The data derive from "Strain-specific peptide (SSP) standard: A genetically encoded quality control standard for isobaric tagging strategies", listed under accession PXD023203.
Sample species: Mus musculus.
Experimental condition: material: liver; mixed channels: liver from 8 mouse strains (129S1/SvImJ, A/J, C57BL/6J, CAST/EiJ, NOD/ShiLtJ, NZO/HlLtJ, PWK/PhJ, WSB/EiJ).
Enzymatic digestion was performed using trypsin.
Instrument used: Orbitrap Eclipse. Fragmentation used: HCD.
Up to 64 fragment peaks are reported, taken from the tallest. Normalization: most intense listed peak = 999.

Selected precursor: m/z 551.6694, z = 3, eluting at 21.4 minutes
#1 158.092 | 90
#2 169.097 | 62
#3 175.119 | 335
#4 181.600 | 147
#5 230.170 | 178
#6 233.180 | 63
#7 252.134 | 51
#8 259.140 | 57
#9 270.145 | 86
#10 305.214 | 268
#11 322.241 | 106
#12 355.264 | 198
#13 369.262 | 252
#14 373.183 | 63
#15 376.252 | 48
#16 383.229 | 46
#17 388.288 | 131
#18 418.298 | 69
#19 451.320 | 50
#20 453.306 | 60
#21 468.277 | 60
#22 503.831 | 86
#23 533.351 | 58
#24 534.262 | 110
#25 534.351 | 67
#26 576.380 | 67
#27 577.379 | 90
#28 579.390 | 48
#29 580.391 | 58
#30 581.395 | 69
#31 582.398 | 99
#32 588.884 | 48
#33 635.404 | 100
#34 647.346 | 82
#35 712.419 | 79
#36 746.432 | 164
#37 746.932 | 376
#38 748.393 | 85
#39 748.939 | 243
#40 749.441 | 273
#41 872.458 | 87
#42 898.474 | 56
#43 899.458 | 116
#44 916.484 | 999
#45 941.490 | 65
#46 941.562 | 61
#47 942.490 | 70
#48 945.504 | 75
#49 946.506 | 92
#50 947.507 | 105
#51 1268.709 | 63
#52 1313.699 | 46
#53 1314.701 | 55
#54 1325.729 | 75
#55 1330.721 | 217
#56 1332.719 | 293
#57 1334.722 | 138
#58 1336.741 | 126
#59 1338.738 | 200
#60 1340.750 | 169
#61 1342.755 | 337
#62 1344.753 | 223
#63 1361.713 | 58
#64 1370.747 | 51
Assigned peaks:
175.119  y_1 +R
534.262  y_5
647.346  y_6 +L
748.393  y_7 +T
916.484  y_9 +PA
369.262  b_1++ +[TMTpro]-K[TMTpro]
453.306  b_3++ +PA
503.831  b_4++ +T
588.884  b_6++ +LG
158.092  y_1-NH3
259.140  y_2-NH3
373.183  y_3-NH3
898.474  y_9-H2O
899.458  y_9-NH3
252.134  int. PAT-H2O
270.145  int. PAT
383.229  int. PATL
305.214  intact tag
ID: [TMTpro]-K[TMTpro]PATLGSNTR
Confidence in the match: 0.99
Modified residues: a TMTpro tag on the N-terminus and a TMTpro tag on K1
Molecular formula: C59[13C]14H127N17[15N]4O21
Precursor error: -0.2 ppm
Explained intensity: 34%
Protein: UDP-glucuronosyltransferase 2A3 (Ugt2a3, Q8BWQ1)
Neutral mass: 1651.986 Da
Residues the ladder does not order: P2-A3, S7-T9